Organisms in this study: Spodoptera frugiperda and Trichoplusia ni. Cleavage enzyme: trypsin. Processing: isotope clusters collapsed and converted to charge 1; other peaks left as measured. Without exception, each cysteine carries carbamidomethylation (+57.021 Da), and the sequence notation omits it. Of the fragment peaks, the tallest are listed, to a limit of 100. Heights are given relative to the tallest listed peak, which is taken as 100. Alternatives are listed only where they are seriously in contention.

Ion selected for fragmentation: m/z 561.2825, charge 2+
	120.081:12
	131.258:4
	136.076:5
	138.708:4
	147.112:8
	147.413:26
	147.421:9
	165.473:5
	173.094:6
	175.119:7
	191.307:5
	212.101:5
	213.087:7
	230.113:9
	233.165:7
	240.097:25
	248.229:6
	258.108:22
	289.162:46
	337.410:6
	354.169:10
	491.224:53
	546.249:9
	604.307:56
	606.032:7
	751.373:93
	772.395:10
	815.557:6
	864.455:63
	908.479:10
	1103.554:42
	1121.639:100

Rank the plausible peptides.
  QEIFISDNR (0.99)

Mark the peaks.
F immonium	120.081
y1	175.119
a2	230.113
b2-H2O	240.097
b2	258.108
y2	289.162
b3-NH3	354.169
y4	491.224
y5	604.307
y6	751.373
y7	864.455